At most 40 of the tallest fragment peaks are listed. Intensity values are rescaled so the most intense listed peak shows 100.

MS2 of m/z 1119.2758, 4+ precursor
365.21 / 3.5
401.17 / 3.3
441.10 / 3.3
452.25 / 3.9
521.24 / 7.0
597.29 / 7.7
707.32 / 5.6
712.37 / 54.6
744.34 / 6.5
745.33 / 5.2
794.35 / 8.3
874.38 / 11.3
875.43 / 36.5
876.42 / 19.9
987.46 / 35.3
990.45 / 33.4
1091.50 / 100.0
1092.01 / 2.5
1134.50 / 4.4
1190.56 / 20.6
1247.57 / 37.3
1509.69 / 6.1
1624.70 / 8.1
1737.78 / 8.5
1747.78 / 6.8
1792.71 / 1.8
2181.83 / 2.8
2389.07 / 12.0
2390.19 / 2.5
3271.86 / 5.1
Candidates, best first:
1. EIADKDSDIPYPGSSTAPIYM[Oxidation]WSPVIDGDFVTDYPYSAFK (90%)
PTMs: oxidation on M21
Chemical formula: C206H293N43O67S
Monoisotopic mass: 4473.0563 Da
Mass error: +4.0 ppm
Backbone bonds with an ion: 14 of 39
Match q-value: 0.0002
Observed mass: 4473.074 Da
Stretches of unproven order: E1-D8, P10-Y11, P12-A17, P18-M21, W22-V25, G28-F30, P35-Y36, S37-K40
Annotated peaks: internal-IDGD 401.17, y4 452.25, internal-PIYM[Oxidation] 521.24, y5-H2O 597.29, internal-PIYM[Oxidation]W 707.32, y6 712.37, internal-PIYM[Oxidation]WS 794.35, b8 874.38, y7 875.43, b9 987.46, y8 990.45, y9 1091.50, b21^2 1134.50, y10 1190.56, b11 1247.57, y13 1509.69, y14 1624.70, y15 1737.78, b17 1747.78

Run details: The sample was taken from Sordaria macrospora. Sample conditions: strain: R19027 (wild type); genotype: wild type; genome: PRJNA391581; material: mycelium; time: 7 days; medium: BMM liquid medium; method: trypsin digestion, pH 8. The digesting enzyme was trypsin.